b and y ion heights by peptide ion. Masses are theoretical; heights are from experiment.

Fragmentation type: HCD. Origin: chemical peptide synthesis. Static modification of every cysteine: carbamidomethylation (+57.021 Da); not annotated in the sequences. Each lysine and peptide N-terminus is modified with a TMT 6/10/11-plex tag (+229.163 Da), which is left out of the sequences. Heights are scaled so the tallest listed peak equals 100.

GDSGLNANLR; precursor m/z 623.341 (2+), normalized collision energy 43
"175.119","83" [y1]
"287.192","13" [b1]
"288.203","19" [y2]
"402.219","54" [b2]
"473.283","13" [y4]
"489.251","10" [b3]
"546.272","87" [b4]
"587.326","8" [y5]
"659.356","68" [b5]
"757.432","10" [y7]
"773.399","63" [b6]
"844.464","100" [y8]
"958.479","24" [b8]
"959.490","16" [y9]

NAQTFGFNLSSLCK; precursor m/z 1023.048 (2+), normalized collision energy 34
"344.213","81" [b1]
"376.276","64" [y1]
"415.250","70" [b2]
"536.306","75" [y2]
"543.309","100" [b3]
"644.357","68" [b4]
"649.390","31" [y3]
"736.422","43" [y4]
"791.425","48" [b5]
"823.455","63" [y5]
"848.446","35" [b6]
"936.539","29" [y6]
"995.515","30" [b7]
"1050.582","34" [y7]
"1109.558","29" [b8]
"1197.650","15" [y8]
"1222.642","20" [b9]
"1254.671","44" [y9]
"1309.674","13" [b10]
"1396.706","8" [b11]
"1401.740","25" [y10]
"1502.787","20" [y11]
"1509.790","4" [b12]
"1630.846","7" [y12]
"1669.821","5" [b13]
"1701.883","4" [y13]

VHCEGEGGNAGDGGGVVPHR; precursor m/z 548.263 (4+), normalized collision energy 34
"175.119","16" [y1]
"205.119","17" [y3++]
"254.653","5" [y4++]
"312.178","8" [y2]
"378.189","13" [b4++]
"389.720","4" [y8++]
"406.700","9" [b5++]
"409.231","100" [y3]
"447.233","4" [y9++]
"466.298","16" [b2]
"471.221","13" [b6++]
"499.732","8" [b7++]
"508.299","47" [y4]
"528.242","28" [b8++]
"585.264","66" [b9++]
"607.367","6" [y5]
"620.783","35" [b10++]
"649.293","10" [b11++]
"664.389","16" [y6]
"706.807","13" [b12++]
"721.410","17" [y7]
"763.828","4" [b14++]
"778.432","17" [y8]
"792.339","23" [b15++]
"893.459","8" [y9]
"941.435","7" [b6]
"950.480","6" [y10]

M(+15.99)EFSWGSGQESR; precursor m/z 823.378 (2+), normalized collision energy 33
"175.119","41" [y1]
"262.151","100" [y2]
"377.206","16" [b1]
"391.194","5" [y3]
"506.248","18" [b2]
"576.274","18" [y5]
"653.317","11" [b3]
"663.306","11" [y6]
"720.327","37" [y7]
"740.349","12" [b4]
"906.406","28" [y8]
"926.428","8" [b5]
"983.449","5" [b6]
"993.438","33" [y9]
"1140.507","31" [y10]
"1269.549","26" [y11]
"1384.604","6" [b10]

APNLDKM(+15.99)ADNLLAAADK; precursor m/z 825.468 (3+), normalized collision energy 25
"301.207","58" [b1]
"376.276","75" [y1]
"491.303","17" [y2]
"562.340","25" [y3]
"633.377","33" [y4]
"704.414","50" [y5]
"715.889","100" [b9++]
"740.414","50" [b5]
"772.911","17" [b10++]
"817.498","25" [y6]
"829.453","33" [b11++]
"867.995","58" [y12++]
"885.995","50" [b12++]
"921.513","33" [b13++]
"957.032","25" [b14++]
"992.551","17" [b15++]
"1044.625","42" [y8]
"1050.064","50" [b16++]
"1087.598","42" [y16++]
"1159.652","33" [y9]

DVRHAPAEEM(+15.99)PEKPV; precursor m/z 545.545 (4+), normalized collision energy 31
"215.139","61" [y2]
"326.189","1" [b7+++]
"345.197","8" [b1]
"369.216","4" [b4++]
"399.750","17" [y5++]
"404.735","6" [b5++]
"412.217","13" [b9+++]
"453.261","1" [b6++]
"461.229","17" [b10+++]
"473.267","1" [y6++]
"488.780","8" [b7++]
"553.301","25" [b8++]
"572.397","22" [y3]
"617.823","57" [b9++]
"655.680","100" [b13+++]
"691.340","44" [b10++]
"701.440","3" [y4]
"798.492","28" [y5]
"804.388","2" [b12++]